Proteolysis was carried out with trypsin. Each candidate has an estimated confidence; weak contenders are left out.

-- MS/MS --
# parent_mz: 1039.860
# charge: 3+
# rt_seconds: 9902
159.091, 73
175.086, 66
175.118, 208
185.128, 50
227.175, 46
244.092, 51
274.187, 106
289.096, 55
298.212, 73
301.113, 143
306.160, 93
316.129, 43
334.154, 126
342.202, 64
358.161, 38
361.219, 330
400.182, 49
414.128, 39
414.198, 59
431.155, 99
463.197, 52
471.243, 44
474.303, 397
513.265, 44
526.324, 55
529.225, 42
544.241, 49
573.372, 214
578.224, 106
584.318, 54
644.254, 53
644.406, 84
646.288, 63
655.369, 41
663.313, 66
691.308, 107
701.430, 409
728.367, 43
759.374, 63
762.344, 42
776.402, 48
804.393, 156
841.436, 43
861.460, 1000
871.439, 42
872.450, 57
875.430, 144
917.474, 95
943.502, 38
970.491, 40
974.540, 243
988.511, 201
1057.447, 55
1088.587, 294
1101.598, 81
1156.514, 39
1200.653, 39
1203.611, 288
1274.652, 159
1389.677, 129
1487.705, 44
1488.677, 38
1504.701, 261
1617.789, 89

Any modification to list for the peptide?
Yes, record carbamidomethylation on C21.

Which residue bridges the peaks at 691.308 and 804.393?
Peak-to-peak difference 113.085; matches leucine or isoleucine (L/I), residue mass 113.084.

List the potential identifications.
FWEDLLLALVGDQLDDADNIC[Carbamidomethyl]GAVLSVR (prob. 0.99)

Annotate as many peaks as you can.
  159.091 Imm-W
  175.118 y1
  185.128 internal LA
  227.175 internal LL
  244.092 internal DQ
  274.187 y2
  289.096 internal C[Carbamidomethyl]GA
  298.212 internal LLA
  301.113 internal GDQ
  306.160 a2
  316.129 internal WE
  334.154 b2
  342.202 internal DLL
  358.161 internal EDL
  361.219 y3
  400.182 internal VGDQ
  414.198 internal GDQL
  431.155 internal WED
  463.197 b3
  471.243 internal EDLL
  474.303 y4
  544.241 internal WEDL
  573.372 y5
  578.224 b4
  644.406 y6
  663.313 a5
  691.308 b5
  701.430 y7
  804.393 b6
  861.460 y8
  917.474 b7
  974.540 y9
  988.511 b8
  1088.587 y10
  1101.598 b9
  1203.611 y11
  1274.652 y12
  1389.677 y13
  1504.701 y14
  1617.789 y15

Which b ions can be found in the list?
b2, b3, b4, b5, b6, b7, b8 and b9.

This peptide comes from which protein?
Eukaryotic translation initiation factor NCBP (NCBP, Q9FK59), residues 134 to 161; number of other genes with the same peptide: 2.

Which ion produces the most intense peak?
The signal at m/z 861.460 corresponds to y8, namely the last 8 residues (CGAVLSVR), charge 1+.

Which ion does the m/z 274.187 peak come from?
For m/z 274.187, the assignment is y2: the last 2 residues (VR), charge 1+.